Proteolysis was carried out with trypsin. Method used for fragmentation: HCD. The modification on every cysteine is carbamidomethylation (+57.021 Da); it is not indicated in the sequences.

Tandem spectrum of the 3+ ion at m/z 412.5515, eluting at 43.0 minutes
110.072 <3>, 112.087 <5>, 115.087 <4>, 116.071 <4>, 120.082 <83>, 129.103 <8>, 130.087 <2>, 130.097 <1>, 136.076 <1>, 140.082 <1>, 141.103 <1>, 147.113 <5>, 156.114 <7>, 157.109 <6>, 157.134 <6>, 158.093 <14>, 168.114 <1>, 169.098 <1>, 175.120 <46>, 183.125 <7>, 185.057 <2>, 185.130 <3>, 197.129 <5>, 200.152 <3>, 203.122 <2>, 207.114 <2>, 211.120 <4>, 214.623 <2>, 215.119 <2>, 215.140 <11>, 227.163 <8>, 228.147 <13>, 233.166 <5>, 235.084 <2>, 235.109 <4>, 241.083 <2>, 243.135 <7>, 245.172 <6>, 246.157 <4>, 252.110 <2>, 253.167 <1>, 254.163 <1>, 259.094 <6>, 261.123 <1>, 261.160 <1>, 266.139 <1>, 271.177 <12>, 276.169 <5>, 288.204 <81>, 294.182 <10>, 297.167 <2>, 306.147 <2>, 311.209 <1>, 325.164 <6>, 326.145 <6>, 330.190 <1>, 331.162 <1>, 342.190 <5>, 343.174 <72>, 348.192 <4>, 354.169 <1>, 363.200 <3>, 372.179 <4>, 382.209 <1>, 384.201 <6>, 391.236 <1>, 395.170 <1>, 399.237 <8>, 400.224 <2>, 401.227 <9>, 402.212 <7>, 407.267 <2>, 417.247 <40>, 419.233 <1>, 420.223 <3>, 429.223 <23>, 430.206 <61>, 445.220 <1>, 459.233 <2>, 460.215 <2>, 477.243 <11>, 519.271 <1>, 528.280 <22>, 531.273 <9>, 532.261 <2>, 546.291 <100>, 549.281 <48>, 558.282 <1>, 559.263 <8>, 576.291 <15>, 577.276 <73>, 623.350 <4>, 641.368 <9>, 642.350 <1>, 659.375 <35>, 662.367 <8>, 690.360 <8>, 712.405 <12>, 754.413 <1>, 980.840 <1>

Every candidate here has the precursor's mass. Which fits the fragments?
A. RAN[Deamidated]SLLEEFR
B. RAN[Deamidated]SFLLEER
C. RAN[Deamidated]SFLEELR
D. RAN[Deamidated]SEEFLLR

C - RAN[Deamidated]SFLEELR. b and y ions matched: 5 for A, 10 for B, 12 for C and 6 for D.

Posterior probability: 0.99
Fragment ions:
175.12: y1
288.20: y2
417.25: y3
546.29: y4
659.38: y5
330.19: y5(2+)
228.15: b2
343.17: b3
430.21: b4
577.28: b5
690.36: b6
531.27: b9(2+)
157.11: y1-H2O
158.09: y1-NH3
271.18: y2-NH3
399.24: y3-H2O
400.22: y3-NH3
528.28: y4-H2O
641.37: y5-H2O
642.35: y5-NH3
211.12: b2-NH3
325.16: b3-H2O
326.15: b3-NH3
559.26: b5-H2O
200.15: a2
402.21: a4
549.28: a5
662.37: a6
207.11: internal-SF-CO
215.14: internal-LE-CO
233.17: internal-FL-CO
235.11: internal-SF
241.08: internal-EE-H2O
243.14: internal-LE
259.09: internal-EE
261.16: internal-FL
348.19: internal-SFL
354.17: internal-LEE-H2O
372.18: internal-LEE
112.09: imm R-NH3
120.08: imm F